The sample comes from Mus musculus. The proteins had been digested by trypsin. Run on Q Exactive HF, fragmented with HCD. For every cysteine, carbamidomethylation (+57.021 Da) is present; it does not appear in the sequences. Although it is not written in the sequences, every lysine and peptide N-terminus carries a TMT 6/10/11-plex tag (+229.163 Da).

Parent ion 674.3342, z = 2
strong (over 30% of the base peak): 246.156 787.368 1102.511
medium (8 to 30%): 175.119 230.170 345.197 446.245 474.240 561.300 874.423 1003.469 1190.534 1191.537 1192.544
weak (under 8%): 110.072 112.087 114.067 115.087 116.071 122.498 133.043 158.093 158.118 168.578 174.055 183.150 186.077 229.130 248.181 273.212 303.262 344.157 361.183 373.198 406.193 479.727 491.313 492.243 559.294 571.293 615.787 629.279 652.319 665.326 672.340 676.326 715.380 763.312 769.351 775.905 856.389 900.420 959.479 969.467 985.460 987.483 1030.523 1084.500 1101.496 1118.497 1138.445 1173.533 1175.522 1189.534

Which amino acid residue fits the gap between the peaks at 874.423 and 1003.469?
That is a gap of 129.046, so it matches glutamate (E) (residue mass 129.043).

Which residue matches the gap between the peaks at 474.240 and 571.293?
The interval measures 97.053 and matches proline (P), residue mass 97.053.

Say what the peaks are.
175.119 -> y1 +R; 246.156 -> y2 +A; 361.183 -> y3 +D; 561.300 -> y5 +SL; 676.326 -> y6 +D; 874.423 -> y8 +PT; 1003.469 -> y9 +E; 345.197 -> b1 +D; 474.240 -> b2 +E; 571.293 -> b3 +P; 672.340 -> b4 +T; 787.368 -> b5 +D; 987.483 -> b7 +SL; 1102.511 -> b8 +D; 158.093 -> y1-NH3; 229.130 -> y2-NH3; 344.157 -> y3-NH3; 985.460 -> y9-H2O; 769.351 -> b5-H2O; 856.389 -> b6-H2O; 969.467 -> b7-H2O; 1084.500 -> b8-H2O; 446.245 -> a2; 665.326 -> parent-H2O^2; 629.279 -> int(PTDSLD); 112.087 -> immonium R-NH3; 230.170 -> intact tag

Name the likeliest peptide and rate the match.
DEPTDSLDAR (prob. 99%)

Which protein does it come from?
Fibrinogen beta chain (Fgb, Q8K0E8), residues 25 to 34.